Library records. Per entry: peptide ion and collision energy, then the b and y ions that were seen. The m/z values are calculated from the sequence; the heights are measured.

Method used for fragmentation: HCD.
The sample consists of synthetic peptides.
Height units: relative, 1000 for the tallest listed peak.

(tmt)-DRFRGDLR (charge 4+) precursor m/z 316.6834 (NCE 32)
175.119 ... 330 = y1
251.153 ... 200 = b2^2+
268.827 ... 30 = b4^3+
287.835 ... 20 = b5^3+
288.203 ... 1000 = y2
307.179 ... 210 = y7^3+
308.680 ... 50 = y5^2+
324.687 ... 40 = b3^2+
326.177 ... 290 = b6^3+
345.197 ... 170 = b1
382.214 ... 150 = y6^2+
403.230 ... 60 = y3
431.248 ... 50 = b5^2+
460.251 ... 120 = y4
488.762 ... 10 = b6^2+
545.304 ... 20 = b7^2+
648.367 ... 20 = b3

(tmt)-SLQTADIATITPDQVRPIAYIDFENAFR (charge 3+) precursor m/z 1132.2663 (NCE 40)
175.119 ... 400 = y1
317.202 ... 490 = b1
322.187 ... 70 = y2
393.224 ... 60 = y3
430.286 ... 280 = b2
507.267 ... 240 = y4
558.345 ... 430 = b3
636.310 ... 40 = y5
659.393 ... 190 = b4
730.430 ... 130 = b5
783.378 ... 820 = y6
806.418 ... 20 = y13^2+
845.457 ... 1000 = b6
855.952 ... 20 = y14^2+
898.405 ... 70 = y7
919.981 ... 300 = y15^2+
958.541 ... 230 = b7
970.536 ... 20 = b16^2+
1011.489 ... 80 = y8
1026.021 ... 60 = y17^2+
1029.578 ... 200 = b8
1076.545 ... 30 = y18^2+
1130.625 ... 100 = b9
1174.553 ... 80 = y9
1183.611 ... 30 = y20^2+
1192.655 ... 30 = b20^2+
1219.129 ... 40 = y21^2+
1243.710 ... 30 = b10
1245.590 ... 90 = y10
1275.671 ... 120 = y22^2+
1306.710 ... 70 = b22^2+
1333.185 ... 20 = y23^2+
1344.757 ... 40 = b11
1358.674 ... 30 = y11
1419.227 ... 30 = y25^2+
1455.727 ... 320 = y12
1610.840 ... 30 = b27^2+
1611.828 ... 30 = y13

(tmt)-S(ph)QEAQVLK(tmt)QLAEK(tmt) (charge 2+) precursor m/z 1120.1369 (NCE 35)
376.276 ... 1000 = y1
397.169 ... 190 = b1
505.318 ... 440 = y2
576.355 ... 510 = y3
587.882 ... 80 = y6^2+
644.424 ... 90 = y7^2+
654.270 ... 170 = b3
689.440 ... 330 = y4
693.958 ... 90 = y8^2+
725.307 ... 120 = b4
757.987 ... 110 = y9^2+
775.921 ... 70 = b9^2+
793.506 ... 240 = y10^2+
817.498 ... 420 = y5
832.463 ... 50 = b10^2+
853.365 ... 100 = b5
858.027 ... 60 = y11^2+
922.056 ... 320 = y12^2+
932.503 ... 190 = b12^2+
952.434 ... 90 = b6
1065.518 ... 60 = b7
1174.756 ... 390 = y6
1287.840 ... 370 = y7
1386.908 ... 180 = y8
1514.967 ... 90 = y9
1586.004 ... 190 = y10

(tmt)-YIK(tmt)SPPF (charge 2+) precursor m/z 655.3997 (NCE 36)
166.086 ... 120 = y1
263.139 ... 440 = y2
360.192 ... 920 = y3
393.234 ... 500 = b1
447.224 ... 70 = y4
475.807 ... 1000 = b4^2+
506.318 ... 460 = b2
572.860 ... 60 = b6^2+
804.482 ... 240 = y5
863.576 ... 320 = b3
917.566 ... 190 = y6
950.608 ... 330 = b4

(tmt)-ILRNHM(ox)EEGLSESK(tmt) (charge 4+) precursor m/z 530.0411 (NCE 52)
232.158 ... 50 = y2^2+
288.519 ... 40 = b5^3+
306.723 ... 170 = b3^2+
337.530 ... 20 = b6^3+
343.254 ... 200 = b1
363.745 ... 220 = b4^2+
376.276 ... 870 = y1
380.545 ... 10 = b7^3+
432.274 ... 460 = b5^2+
456.338 ... 80 = b2
463.308 ... 1000 = y2
480.261 ... 50 = b10^3+
505.792 ... 30 = b6^2+
570.313 ... 30 = b7^2+
592.350 ... 150 = y3
612.439 ... 40 = b3
634.835 ... 40 = b8^2+
663.345 ... 30 = b9^2+
679.382 ... 100 = y4
726.482 ... 40 = b4
863.541 ... 10 = b5
1107.573 ... 10 = y8

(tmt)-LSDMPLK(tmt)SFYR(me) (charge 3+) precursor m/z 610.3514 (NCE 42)
189.135 ... 660 = y1
343.254 ... 240 = b1
352.198 ... 50 = y2
430.286 ... 110 = b2
472.282 ... 20 = y5^2+
499.266 ... 40 = y3
545.313 ... 1000 = b3
577.350 ... 180 = y7^2+
586.298 ... 110 = y4
622.378 ... 120 = b7^2+
642.870 ... 330 = y8^2+
665.894 ... 120 = b8^2+
676.354 ... 290 = b4
700.384 ... 20 = y9^2+
739.428 ... 40 = b9^2+
743.900 ... 80 = y10^2+
773.406 ... 40 = b5
820.960 ... 20 = b10^2+
886.491 ... 60 = b6
943.556 ... 20 = y5
1056.640 ... 20 = y6
1153.693 ... 60 = y7
1284.734 ... 10 = y8
1486.793 ... 30 = y10